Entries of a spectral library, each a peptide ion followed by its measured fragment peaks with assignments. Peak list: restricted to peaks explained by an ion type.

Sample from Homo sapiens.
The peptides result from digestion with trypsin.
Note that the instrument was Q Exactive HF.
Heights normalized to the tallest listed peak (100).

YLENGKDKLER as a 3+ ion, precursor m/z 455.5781
136.076 100 imm(Y)
175.119 20 y1
249.159 25 a2
417.242 5 y3
480.264 6 y8^2
535.782 19 y9-18^2
536.277 19 y9-17^2
544.792 9 y9^2
545.336 6 y4
601.324 9 y10^2
660.362 9 y5
845.474 6 y7
959.512 5 y8
Probability correct: 0.99

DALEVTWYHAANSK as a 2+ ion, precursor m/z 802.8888
110.072 15 imm(H)
129.102 16 y1-18
159.076 23 a2
185.129 13 internal AL
187.071 100 b2
243.134 56 internal LE
272.159 10 a3
300.155 78 b3
401.202 12 a4
419.222 17 y4
429.198 90 b4
490.264 49 y5
627.318 68 y6
790.382 46 y7
976.464 44 y8
1077.497 60 y9
1176.574 23 y10
1305.618 15 y11
Probability correct: 0.99

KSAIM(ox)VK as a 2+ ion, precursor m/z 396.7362
101.108 5 a1
129.103 100 y1-18
130.086 22 y1-17
147.113 24 y1
198.124 3 b2-18
246.182 13 y2
254.151 3 internal SAI-18
272.161 17 internal SAI
329.217 14 y3-64
332.163 4 internal AIM(ox)
388.224 6 parent-17^2
393.217 17 y3
419.197 20 internal SAIM(ox)
442.300 5 y4-64
506.301 5 y4
513.338 15 y5-64
577.336 12 y5
582.361 6 b6-64
600.372 71 y6-64
664.370 60 y6
Probability correct: 0.99